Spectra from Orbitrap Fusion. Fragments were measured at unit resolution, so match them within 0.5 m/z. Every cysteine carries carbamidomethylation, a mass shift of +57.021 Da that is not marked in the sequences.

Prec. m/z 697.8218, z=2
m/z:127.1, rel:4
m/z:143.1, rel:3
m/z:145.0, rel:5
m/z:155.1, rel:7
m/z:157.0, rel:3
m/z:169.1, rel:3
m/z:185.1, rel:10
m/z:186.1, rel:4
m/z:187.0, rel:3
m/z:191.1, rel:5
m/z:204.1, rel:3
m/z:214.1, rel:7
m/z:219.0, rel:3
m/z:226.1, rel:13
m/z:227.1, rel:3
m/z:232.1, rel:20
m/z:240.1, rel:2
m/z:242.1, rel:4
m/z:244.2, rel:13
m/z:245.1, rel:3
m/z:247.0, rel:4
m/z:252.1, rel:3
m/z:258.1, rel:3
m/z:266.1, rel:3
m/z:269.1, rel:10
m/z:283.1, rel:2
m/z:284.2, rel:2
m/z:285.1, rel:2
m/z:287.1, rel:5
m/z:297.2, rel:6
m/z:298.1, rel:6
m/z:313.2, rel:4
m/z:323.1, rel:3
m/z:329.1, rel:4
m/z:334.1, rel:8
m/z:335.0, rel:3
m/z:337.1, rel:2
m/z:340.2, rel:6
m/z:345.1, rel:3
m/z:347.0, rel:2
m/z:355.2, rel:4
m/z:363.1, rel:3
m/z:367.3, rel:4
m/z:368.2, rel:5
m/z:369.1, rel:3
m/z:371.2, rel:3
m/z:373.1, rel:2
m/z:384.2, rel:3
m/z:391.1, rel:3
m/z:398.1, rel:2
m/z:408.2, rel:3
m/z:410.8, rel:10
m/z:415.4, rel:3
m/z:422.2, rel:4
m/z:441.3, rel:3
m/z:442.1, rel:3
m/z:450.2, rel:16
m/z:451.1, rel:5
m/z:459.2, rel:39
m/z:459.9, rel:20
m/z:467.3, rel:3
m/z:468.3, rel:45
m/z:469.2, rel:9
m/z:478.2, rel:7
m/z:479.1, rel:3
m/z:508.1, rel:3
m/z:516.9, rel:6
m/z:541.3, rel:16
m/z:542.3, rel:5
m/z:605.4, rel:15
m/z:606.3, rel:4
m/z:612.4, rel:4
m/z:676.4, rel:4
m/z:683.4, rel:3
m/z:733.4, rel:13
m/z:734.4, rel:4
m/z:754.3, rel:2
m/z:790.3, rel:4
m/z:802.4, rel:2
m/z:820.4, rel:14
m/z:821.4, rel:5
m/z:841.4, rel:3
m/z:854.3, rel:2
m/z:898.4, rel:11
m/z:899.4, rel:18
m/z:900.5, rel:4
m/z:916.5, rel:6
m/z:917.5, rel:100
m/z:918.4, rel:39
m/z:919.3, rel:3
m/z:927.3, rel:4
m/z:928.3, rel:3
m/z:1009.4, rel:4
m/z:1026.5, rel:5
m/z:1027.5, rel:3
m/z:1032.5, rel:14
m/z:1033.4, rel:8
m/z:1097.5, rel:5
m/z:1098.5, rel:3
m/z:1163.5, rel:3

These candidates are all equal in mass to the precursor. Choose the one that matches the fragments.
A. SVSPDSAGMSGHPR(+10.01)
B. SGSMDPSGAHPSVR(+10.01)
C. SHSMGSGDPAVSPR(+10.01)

B = SGSMDPSGAHPSVR(+10.01). Count of matched b and y ions: 5 for A, 21 for B and 8 for C.

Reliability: 0.99
Ions assigned: b2-H2O 127.1, b2 145.0, y1 185.1, a3 204.1, b3-H2O 214.1, b3 232.1, y2-H2O 266.1, y2 284.2, b4-H2O 345.1, b4 363.1, y3 371.2, y8(2+) 410.8, y9(2+) 459.2, y4 468.3, y4 isotope 469.2, b5 478.2, b5 isotope 479.1, y5 605.4, y5 isotope 606.3, y6 676.4, y7 733.4, y7 isotope 734.4, b9 790.3, y8-H2O 802.4, y8 820.4, y8 isotope 821.4, y9-H2O 899.4, y9 917.5, y9 isotope 918.4, b10 927.3, b10 isotope 928.3, y10 1032.5, y10 isotope 1033.4, y11 1163.5